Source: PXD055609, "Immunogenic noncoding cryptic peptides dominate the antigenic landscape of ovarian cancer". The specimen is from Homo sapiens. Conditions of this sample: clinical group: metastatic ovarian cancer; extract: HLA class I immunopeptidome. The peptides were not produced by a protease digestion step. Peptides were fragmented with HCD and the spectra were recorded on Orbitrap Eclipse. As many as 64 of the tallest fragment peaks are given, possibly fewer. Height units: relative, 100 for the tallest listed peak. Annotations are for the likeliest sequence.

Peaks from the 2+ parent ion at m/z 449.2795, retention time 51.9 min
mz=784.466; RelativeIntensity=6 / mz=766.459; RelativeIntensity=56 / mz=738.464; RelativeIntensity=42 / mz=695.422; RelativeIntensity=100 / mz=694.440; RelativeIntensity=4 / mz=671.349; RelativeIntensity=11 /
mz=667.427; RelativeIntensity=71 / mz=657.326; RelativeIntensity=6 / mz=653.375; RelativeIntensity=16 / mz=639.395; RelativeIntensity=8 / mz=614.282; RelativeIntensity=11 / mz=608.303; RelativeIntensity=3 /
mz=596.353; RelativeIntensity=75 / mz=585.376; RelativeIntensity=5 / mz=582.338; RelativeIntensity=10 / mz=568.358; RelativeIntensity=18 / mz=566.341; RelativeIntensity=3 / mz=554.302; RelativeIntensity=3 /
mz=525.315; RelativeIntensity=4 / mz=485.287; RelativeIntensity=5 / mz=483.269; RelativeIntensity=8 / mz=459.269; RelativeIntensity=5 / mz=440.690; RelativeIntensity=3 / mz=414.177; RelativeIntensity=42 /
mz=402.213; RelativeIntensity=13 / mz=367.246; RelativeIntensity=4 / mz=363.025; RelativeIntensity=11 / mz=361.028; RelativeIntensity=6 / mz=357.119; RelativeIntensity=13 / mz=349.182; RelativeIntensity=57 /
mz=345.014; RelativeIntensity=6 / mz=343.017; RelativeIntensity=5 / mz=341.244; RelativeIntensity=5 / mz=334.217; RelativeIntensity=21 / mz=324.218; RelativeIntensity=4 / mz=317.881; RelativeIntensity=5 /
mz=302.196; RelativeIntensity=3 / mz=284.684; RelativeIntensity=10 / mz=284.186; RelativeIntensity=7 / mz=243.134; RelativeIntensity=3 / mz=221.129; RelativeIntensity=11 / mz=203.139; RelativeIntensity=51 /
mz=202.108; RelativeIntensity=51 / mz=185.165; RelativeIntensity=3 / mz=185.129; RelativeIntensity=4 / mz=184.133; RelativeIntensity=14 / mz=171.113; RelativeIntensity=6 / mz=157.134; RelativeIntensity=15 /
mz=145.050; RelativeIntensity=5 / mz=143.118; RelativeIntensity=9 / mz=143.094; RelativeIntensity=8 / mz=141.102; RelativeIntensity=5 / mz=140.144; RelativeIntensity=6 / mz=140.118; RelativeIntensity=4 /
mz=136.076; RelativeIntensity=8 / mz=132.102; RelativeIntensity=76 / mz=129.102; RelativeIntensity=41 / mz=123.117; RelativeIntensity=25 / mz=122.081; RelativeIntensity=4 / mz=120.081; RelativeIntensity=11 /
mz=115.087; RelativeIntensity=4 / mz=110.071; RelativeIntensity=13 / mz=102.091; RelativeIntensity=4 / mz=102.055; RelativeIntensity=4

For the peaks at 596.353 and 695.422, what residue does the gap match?
The peaks are 99.069 apart, matching valine (V) with residue mass 99.068.

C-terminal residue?
Residue: leucine or isoleucine (L/I).

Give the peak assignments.
y1: 132.102
y2-18: 185.129
y2: 203.139
b3: 367.246
int. PRASA: 483.269
b5: 525.315
a6: 568.358
int. PRASAV: 582.338
b6: 596.353
a7: 667.427
b7: 695.422
a8: 738.464
b8: 766.459
y8: 784.466

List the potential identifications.
LPRASAVAL
ID confidence: 0.99

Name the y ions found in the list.
y1, y2 and y8.